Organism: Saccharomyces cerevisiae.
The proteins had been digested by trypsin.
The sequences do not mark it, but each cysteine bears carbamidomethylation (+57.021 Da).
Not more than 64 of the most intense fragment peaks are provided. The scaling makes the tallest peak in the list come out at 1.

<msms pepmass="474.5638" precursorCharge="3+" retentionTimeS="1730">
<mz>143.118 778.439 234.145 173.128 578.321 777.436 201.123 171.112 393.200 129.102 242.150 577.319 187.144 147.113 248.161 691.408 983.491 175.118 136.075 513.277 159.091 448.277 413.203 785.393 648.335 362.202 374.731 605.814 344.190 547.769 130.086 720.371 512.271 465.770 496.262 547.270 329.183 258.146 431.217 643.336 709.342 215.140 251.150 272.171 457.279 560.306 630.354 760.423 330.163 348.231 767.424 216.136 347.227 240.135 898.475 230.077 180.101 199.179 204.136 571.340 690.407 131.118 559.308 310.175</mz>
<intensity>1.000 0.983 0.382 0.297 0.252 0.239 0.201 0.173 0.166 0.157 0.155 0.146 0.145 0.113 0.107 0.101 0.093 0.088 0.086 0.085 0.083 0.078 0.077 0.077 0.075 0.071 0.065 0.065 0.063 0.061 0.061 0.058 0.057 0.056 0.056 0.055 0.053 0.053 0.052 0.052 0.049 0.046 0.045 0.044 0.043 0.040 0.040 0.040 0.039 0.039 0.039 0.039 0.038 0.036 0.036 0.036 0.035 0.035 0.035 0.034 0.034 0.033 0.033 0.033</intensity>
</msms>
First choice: NDFFIHAQTGSGK (confidence 90%)
PTMs: none
Formula: C63H92N18O20
Calculated mass: 1420.6735 Da
Precursor error: -2.8 ppm
Backbone bonds with an ion: 6 of 12
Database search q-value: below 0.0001
Source protein: ATP-dependent RNA helicase DBP7 (DBP7, P36120)
Protein positions: 185-197
Species: Saccharomyces cerevisiae
Measured neutral mass: 1420.670 Da
Order taken from the database: N1-D2, A7-S11
Peak labels:
mz,ion
393.200,y8++
129.102,y1-H2O
147.113,y1
785.393,y8
648.335,y7
130.086,y1-NH3
898.475,y9
230.077,b2
204.136,y2